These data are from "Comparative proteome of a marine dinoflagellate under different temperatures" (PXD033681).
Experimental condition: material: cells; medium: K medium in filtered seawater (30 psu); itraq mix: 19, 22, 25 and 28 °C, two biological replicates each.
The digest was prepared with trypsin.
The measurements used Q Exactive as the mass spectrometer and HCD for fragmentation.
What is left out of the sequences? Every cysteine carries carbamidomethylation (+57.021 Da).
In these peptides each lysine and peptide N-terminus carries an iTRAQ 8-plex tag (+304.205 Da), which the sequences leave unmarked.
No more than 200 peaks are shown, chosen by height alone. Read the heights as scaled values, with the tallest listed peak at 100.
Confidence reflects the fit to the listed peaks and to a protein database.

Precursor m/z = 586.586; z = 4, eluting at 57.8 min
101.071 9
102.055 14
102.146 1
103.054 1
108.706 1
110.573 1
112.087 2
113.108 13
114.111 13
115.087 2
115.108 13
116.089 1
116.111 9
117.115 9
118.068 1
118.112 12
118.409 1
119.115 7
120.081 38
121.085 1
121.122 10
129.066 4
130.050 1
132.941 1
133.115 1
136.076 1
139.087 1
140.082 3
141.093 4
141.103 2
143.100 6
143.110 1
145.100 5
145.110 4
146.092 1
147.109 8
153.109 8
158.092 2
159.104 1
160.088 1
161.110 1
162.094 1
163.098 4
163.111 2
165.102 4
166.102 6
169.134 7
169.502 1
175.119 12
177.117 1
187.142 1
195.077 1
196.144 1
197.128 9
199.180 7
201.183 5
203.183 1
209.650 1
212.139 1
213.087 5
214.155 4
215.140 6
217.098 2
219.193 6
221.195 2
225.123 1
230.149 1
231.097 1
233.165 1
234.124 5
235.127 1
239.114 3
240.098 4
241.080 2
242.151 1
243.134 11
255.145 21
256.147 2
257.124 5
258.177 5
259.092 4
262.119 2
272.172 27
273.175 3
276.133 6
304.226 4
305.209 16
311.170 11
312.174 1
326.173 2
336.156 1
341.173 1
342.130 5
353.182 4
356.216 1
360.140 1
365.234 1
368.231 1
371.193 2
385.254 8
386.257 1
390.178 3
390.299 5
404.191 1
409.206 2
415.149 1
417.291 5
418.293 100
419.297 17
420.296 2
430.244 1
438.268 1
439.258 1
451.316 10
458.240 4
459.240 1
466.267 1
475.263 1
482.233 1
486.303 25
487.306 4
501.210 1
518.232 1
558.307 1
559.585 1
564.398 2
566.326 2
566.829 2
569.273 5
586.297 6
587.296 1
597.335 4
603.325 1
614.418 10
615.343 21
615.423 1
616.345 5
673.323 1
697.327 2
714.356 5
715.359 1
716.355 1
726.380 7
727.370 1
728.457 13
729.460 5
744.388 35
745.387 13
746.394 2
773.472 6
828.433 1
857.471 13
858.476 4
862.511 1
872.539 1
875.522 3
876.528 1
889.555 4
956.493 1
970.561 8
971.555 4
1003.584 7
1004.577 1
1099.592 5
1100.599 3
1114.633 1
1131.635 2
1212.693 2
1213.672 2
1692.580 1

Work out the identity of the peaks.
y1 +R = 175.119 | y2 +P = 272.172 | y3 +L = 385.254 | y4 +T = 486.303 | y5 +E = 615.343 | y6 +E = 744.388 | y7 +I = 857.471 | y8 +L = 970.561 | y9 +E = 1099.592 | y10 +L = 1212.693 | b1 +L = 418.293 | b3 +PV = 614.418 | b4 +N = 728.457 | b5 +F = 875.522 | b6 +Q = 1003.584 | b7 +Q = 1131.635 | y1-NH3 = 158.092 | y2-NH3 = 255.145 | y3-NH3 = 368.231 | y5-H2O = 597.335 | y6-H2O = 726.380 | y6-NH3 = 727.370 | b7-NH3 = 1114.633 | a1 = 390.299 | internal PV-CO = 169.134 | internal TL-CO = 187.142 | internal PV = 197.128 | internal ET-H2O = 213.087 | internal QL-CO = 214.155 | internal TL = 215.140 | internal LE-H2O = 225.123 | internal ET = 231.097 | internal NF-CO = 234.124 | internal EE-H2O = 241.080 | internal QL = 242.151 | internal LE = 243.134 | internal QQ = 257.124 | internal EE = 259.092 | internal NF = 262.119 | internal FQ = 276.133 | internal PVN = 311.170 | internal EET-H2O = 342.130 | internal QLE-H2O = 353.182 | internal LEL = 356.216 | internal EET = 360.140 | internal QLE = 371.193 | internal NFQ = 390.178 | internal FQQ = 404.191 | internal PVNF = 458.240 | internal NFQQ = 518.232 | internal PVNFQ = 586.297 | internal PVNFQQ = 714.356 | immonium Q = 101.071 | immonium E = 102.055 | immonium R-NH3 = 112.087 | cleaved tag = 305.209 | reporter ion = 113.108 | reporter ion = 114.111 | reporter ion = 115.108 | reporter ion = 116.111 | reporter ion = 117.115 | reporter ion = 118.112 | reporter ion = 119.115 | reporter ion = 121.122 | internal NF-CO+i = 235.127 | y2-NH3+i = 256.147 | y2+i = 273.175 | internal PVN+i = 312.174 | y3+i = 386.257 | b1+i = 419.297 | b1+2i = 420.296 | internal PVNF+i = 459.240 | y4+i = 487.306 | internal PVNFQ+i = 587.296 | b3+i = 615.423 | y5+i = 616.345 | internal PVNFQQ+i = 715.359 | b4+i = 729.460 | y6+i = 745.387 | y6+2i = 746.394 | y7+i = 858.476 | b5+i = 876.528 | y9+i = 1100.599

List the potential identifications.
#1 LPVNFQQLELIEETLPR	99%

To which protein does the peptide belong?
Uncharacterized protein (PCOR1329_LOCUS33550, A0ABN9SXL7, Prorocentrum cordatum), residues 81 to 97.

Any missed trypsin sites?
Missed sites: 0.

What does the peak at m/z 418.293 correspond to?
Ion: b1. m/z: 418.293. Corresponds to the first residue (L), charge 1+.

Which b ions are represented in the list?
b1, b3, b4, b5, b6 and b7.